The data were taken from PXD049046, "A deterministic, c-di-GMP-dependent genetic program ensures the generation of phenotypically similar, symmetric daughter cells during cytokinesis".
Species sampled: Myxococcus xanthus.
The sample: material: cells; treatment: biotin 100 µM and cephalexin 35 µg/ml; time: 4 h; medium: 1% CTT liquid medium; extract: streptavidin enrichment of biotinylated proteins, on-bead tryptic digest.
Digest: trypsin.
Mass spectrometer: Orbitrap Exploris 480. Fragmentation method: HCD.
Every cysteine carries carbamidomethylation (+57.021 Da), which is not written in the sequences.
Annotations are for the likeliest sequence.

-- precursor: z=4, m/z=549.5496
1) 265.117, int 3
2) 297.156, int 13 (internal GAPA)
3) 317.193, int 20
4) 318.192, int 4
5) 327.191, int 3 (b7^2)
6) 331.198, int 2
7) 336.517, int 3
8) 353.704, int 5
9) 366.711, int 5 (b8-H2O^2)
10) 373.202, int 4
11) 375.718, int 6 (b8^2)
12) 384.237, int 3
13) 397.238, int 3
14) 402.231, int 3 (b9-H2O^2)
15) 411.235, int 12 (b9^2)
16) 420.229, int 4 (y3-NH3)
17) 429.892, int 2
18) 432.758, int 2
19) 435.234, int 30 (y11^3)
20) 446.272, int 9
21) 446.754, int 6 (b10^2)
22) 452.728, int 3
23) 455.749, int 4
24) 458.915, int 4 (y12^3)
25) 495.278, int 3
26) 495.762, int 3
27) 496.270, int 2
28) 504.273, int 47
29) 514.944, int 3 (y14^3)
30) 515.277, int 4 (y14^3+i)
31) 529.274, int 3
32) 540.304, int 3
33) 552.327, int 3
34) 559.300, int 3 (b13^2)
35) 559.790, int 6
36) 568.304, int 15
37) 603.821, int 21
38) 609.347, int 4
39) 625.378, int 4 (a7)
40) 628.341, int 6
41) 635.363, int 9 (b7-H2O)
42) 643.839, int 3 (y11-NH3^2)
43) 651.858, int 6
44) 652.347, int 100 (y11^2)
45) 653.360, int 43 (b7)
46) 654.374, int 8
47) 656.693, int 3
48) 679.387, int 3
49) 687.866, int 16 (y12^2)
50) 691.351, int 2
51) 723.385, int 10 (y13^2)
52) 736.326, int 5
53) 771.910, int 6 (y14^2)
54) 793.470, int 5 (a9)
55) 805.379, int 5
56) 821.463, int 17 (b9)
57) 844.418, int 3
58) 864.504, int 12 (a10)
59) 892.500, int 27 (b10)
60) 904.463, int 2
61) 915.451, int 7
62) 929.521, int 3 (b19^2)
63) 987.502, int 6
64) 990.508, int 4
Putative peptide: TVARPGAPAAGAPKPERMVYR
Probability: 90%
Chemical formula: C96H159N31O26S | Theoretical neutral mass: 2194.1793 Da | Bonds covered: 6 of 20 | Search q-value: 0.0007 | From protein: Helicase (BHS09_10710, A0AAE6KRM0) | Taxon: Myxococcus xanthus | Neutral mass: 2194.169 Da | Peptide ends: one end was not made by the enzyme | Order taken from the database: T1-A7, G11-P13, K14-V19, Y20-R21